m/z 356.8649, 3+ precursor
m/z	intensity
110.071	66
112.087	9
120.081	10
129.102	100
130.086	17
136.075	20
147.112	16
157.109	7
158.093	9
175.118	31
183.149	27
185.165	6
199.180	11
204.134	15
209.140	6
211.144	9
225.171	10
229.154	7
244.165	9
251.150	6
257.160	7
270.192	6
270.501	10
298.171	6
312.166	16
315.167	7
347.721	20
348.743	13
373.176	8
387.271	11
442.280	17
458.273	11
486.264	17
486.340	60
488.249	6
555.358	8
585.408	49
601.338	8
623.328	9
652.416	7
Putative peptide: RDTLHLEGK
Confidence: 0.99
Mods: none
Calculated monoisotopic mass: 1067.5724 Da
Precursor mass error: +0.5 ppm
Share of listed intensity explained: 43%
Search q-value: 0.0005
Neutral mass: 1067.573 Da
Termini: one end was not made by the enzyme
Order not shown by the fragments: R1-T3, L6-E7
Peak identities: 147.112 y1, 204.134 y2, 373.176 b3, 486.264 b4, 623.328 b5, 312.166 b5^2, 129.102 y1-18, 130.086 y1-17, 315.167 y3-18, 458.273 a4, 110.071 imm(H), 112.087 imm(R-17)

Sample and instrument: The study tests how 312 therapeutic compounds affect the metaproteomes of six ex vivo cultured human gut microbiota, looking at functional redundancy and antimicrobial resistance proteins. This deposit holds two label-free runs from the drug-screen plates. Recorded for this sample: organism: human gut metagenome; material: feces (ex vivo cultured gut microbiota). Digestion was done with trypsin. Mass spectrometer Orbitrap Exploris 480, fragmentation HCD.